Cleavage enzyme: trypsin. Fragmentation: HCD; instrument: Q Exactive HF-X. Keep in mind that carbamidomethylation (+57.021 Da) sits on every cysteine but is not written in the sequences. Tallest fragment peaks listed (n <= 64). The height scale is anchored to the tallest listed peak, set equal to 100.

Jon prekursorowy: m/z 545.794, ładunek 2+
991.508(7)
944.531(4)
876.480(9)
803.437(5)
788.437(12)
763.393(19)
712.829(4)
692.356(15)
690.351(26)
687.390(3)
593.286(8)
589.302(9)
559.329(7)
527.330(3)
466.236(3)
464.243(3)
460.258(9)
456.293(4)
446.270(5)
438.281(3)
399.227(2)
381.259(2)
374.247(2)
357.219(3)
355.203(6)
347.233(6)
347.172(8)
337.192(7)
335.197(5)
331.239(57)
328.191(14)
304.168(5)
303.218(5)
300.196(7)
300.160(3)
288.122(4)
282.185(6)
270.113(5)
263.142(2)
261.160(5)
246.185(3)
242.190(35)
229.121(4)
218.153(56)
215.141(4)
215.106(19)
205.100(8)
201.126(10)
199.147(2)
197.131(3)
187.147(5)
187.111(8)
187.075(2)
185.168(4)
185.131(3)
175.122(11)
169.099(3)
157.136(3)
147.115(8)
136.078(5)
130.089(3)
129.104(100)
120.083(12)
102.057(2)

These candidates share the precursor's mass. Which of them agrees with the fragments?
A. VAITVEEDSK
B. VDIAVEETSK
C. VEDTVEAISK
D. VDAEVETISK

Answer: B

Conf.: 99%
Labelled peaks: y(1)+ 147.12, y(3)+ 335.20, y(4)+ 464.24, y(5)+ 593.29, y(6)+ 692.36, y(7)+ 763.39, y(8)+ 876.48, y(9)+ 991.51, b(2)+ 215.11, b(3)+ 328.19, b(4)+ 399.23, y(1)-H2O+ 129.10, y(1)-NH3+ 130.09, a(2)+ 187.11, a(3)+ 300.20, imm E 102.06